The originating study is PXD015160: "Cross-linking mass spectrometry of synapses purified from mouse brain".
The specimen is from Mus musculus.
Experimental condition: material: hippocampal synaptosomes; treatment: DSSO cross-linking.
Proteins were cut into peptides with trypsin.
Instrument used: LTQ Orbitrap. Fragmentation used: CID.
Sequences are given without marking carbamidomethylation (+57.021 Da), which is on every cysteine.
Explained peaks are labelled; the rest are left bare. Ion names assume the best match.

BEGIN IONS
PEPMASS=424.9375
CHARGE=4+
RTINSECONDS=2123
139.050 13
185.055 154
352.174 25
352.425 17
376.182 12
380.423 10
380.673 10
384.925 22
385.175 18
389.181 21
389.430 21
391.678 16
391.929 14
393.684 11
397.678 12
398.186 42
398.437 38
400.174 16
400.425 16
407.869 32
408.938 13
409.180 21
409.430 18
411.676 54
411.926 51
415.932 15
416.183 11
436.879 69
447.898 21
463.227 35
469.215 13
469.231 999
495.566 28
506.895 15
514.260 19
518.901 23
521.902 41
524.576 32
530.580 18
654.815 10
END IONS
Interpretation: no peptide assigned
Neutral mass: 1695.721 Da